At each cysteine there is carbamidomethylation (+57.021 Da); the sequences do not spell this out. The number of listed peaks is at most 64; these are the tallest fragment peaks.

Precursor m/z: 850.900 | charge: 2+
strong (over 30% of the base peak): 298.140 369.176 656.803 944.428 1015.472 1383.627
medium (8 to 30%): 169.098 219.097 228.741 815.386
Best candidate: ERAEETVEAPAEAVAE 90%
Molecular formula: C70H113N19O30; Theoretical neutral mass: 1699.7901 Da; Explained intensity: 97%; Bonds covered: 6 of 15; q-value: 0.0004; Protein's organism: Caulobacter vibrioides
Peak annotations: 219.097: y2, 815.386: b7, 944.428: b8, 1015.472: b9, 656.803: b12++, 1383.627: b13, 169.098: internal AP, 298.140: internal EAP, 369.176: internal EAPA

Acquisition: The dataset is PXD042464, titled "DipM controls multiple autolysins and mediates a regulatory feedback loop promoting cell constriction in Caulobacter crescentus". Source organism: Caulobacter vibrioides. Sample details: strain: NA1000 derivative; material: cells; extract: anti-FLAG co-immunoprecipitation after formaldehyde crosslinking. Digest: trypsin. Acquired on Q Exactive Plus with HCD.